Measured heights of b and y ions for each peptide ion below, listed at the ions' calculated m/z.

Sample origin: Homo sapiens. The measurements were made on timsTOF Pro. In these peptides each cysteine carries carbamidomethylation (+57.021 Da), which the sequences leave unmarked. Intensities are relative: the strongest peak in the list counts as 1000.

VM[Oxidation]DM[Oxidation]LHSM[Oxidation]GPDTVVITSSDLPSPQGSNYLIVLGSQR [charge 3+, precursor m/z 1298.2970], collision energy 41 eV
m/z: 447.231; Int: 272 [y4],
m/z: 560.315; Int: 228 [y5],
m/z: 659.383; Int: 1000 [y6],
m/z: 837.880; Int: 902 [b15^2],
m/z: 858.457; Int: 391 [y16^2],
m/z: 1089.492; Int: 467 [b20^2],
m/z: 1110.069; Int: 120 [y21^2],
m/z: 1138.018; Int: 467 [b21^2],
m/z: 1166.611; Int: 739 [y22^2],
m/z: 1531.823; Int: 370 [y14],
m/z: 1561.670; Int: 391 [b14]

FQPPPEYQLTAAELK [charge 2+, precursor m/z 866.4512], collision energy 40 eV
m/z: 276.134; Int: 377 [b2],
m/z: 389.239; Int: 360 [y3],
m/z: 470.240; Int: 377 [b4],
m/z: 531.314; Int: 88 [y5],
m/z: 696.335; Int: 316 [b6],
m/z: 745.445; Int: 228 [y7],
m/z: 873.504; Int: 1000 [y8],
m/z: 1100.541; Int: 518 [b9],
m/z: 1262.663; Int: 562 [y11],
m/z: 1359.715; Int: 105 [y12],
m/z: 1456.768; Int: 447 [y13]

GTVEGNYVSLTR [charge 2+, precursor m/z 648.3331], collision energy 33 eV
m/z: 258.145; Int: 338 [b3],
m/z: 276.167; Int: 531 [y2],
m/z: 387.187; Int: 145 [b4],
m/z: 389.251; Int: 586 [y3],
m/z: 476.283; Int: 841 [y4],
m/z: 575.351; Int: 1000 [y5],
m/z: 721.315; Int: 262 [b7],
m/z: 738.414; Int: 441 [y6],
m/z: 820.384; Int: 503 [b8],
m/z: 852.457; Int: 627 [y7],
m/z: 907.416; Int: 166 [b9],
m/z: 909.479; Int: 800 [y8],
m/z: 1020.500; Int: 297 [b10],
m/z: 1038.521; Int: 359 [y9],
m/z: 1137.590; Int: 69 [y10]

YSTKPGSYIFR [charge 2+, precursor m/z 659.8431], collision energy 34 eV
m/z: 251.103; Int: 349 [b2],
m/z: 322.187; Int: 282 [y2],
m/z: 352.150; Int: 261 [b3],
m/z: 435.271; Int: 246 [y3],
m/z: 480.245; Int: 200 [b4],
m/z: 598.335; Int: 256 [y4],
m/z: 634.320; Int: 154 [b6],
m/z: 685.367; Int: 338 [y5],
m/z: 721.352; Int: 179 [b7],
m/z: 742.388; Int: 508 [y6],
m/z: 839.441; Int: 1000 [y7],
m/z: 884.415; Int: 164 [b8],
m/z: 967.536; Int: 236 [y8],
m/z: 997.499; Int: 185 [b9],
m/z: 1068.584; Int: 108 [y9],
m/z: 1144.567; Int: 195 [b10],
m/z: 1155.616; Int: 62 [y10]

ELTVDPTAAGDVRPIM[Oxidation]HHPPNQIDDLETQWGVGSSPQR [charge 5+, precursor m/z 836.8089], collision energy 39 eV
m/z: 243.134; Int: 325 [b2],
m/z: 244.135; Int: 248 [y4^2],
m/z: 316.162; Int: 170 [y6^2],
m/z: 344.182; Int: 152 [b3],
m/z: 400.230; Int: 177 [y3],
m/z: 443.250; Int: 149 [b4],
m/z: 487.246; Int: 235 [y9^2],
m/z: 487.262; Int: 214 [y4],
m/z: 558.277; Int: 167 [b5],
m/z: 574.294; Int: 381 [y5],
m/z: 601.799; Int: 226 [y11^2],
m/z: 631.316; Int: 1000 [y6],
m/z: 663.338; Int: 130 [b13^2],
m/z: 711.865; Int: 272 [b14^2],
m/z: 730.384; Int: 359 [y7],
m/z: 756.377; Int: 31 [b7],
m/z: 787.406; Int: 495 [y8],
m/z: 827.415; Int: 272 [b8],
m/z: 837.890; Int: 263 [y15^2],
m/z: 898.452; Int: 111 [b9],
m/z: 910.454; Int: 198 [b17^2],
m/z: 955.473; Int: 65 [b10],
m/z: 973.485; Int: 130 [y9],
m/z: 1015.482; Int: 77 [y18^2],
m/z: 1027.510; Int: 77 [b19^2],
m/z: 1112.535; Int: 146 [y20^2],
m/z: 1202.591; Int: 146 [y11],
m/z: 1311.142; Int: 118 [b24^2],
m/z: 1368.656; Int: 77 [b25^2]

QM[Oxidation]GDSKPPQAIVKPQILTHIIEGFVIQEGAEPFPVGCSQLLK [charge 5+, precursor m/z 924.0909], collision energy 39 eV
m/z: 276.101; Int: 744 [b2],
m/z: 501.276; Int: 692 [y9^2],
m/z: 574.810; Int: 808 [y10^2],
m/z: 623.337; Int: 885 [y11^2],
m/z: 634.819; Int: 590 [b12^2],
m/z: 924.506; Int: 680 [b17^2],
m/z: 1001.545; Int: 1000 [y9],
m/z: 1245.666; Int: 346 [y11],
m/z: 1323.210; Int: 577 [b24^2]

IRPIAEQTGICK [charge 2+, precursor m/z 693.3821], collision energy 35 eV
m/z: 270.192; Int: 1000 [b2],
m/z: 307.143; Int: 940 [y2],
m/z: 420.228; Int: 583 [y3],
m/z: 477.249; Int: 905 [y4],
m/z: 480.329; Int: 143 [b4],
m/z: 578.297; Int: 976 [y5],
m/z: 680.409; Int: 369 [b6],
m/z: 706.355; Int: 643 [y6],
m/z: 808.468; Int: 310 [b7],
m/z: 906.435; Int: 417 [y8],
m/z: 909.515; Int: 417 [b8],
m/z: 966.537; Int: 286 [b9],
m/z: 1019.519; Int: 607 [y9],
m/z: 1079.621; Int: 512 [b10],
m/z: 1116.572; Int: 310 [y10],
m/z: 1239.651; Int: 595 [b11]

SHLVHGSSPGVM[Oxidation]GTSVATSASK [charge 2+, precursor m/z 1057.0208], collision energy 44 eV
m/z: 225.098; Int: 1000 [b2],
m/z: 234.145; Int: 313 [y2],
m/z: 338.182; Int: 707 [b3],
m/z: 392.214; Int: 576 [y4],
m/z: 437.251; Int: 556 [b4],
m/z: 493.262; Int: 980 [y5],
m/z: 564.299; Int: 455 [y6],
m/z: 574.310; Int: 687 [b5],
m/z: 631.331; Int: 404 [b6],
m/z: 663.367; Int: 576 [y7],
m/z: 718.363; Int: 414 [b7],
m/z: 750.399; Int: 111 [y8],
m/z: 805.395; Int: 667 [b8],
m/z: 908.468; Int: 455 [y10],
m/z: 1055.504; Int: 263 [y11],
m/z: 1058.538; Int: 485 [b11],
m/z: 1308.646; Int: 232 [y14],
m/z: 1539.732; Int: 222 [y17],
m/z: 1676.791; Int: 101 [y18]

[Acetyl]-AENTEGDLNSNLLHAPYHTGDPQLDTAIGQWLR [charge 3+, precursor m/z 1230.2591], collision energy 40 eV
m/z: 587.231; Int: 398 [b5],
m/z: 602.341; Int: 301 [y4],
m/z: 659.362; Int: 518 [y5],
m/z: 699.380; Int: 868 [y12^2],
m/z: 843.484; Int: 458 [y7],
m/z: 986.406; Int: 626 [b9],
m/z: 1034.516; Int: 626 [y18^2],
m/z: 1070.035; Int: 723 [y19^2],
m/z: 1146.512; Int: 795 [b21^2],
m/z: 1195.038; Int: 1000 [b22^2],
m/z: 1195.106; Int: 120 [y21^2],
m/z: 1300.565; Int: 157 [b12],
m/z: 1300.701; Int: 855 [y11],
m/z: 1315.609; Int: 795 [b24^2],
m/z: 1397.754; Int: 434 [y12]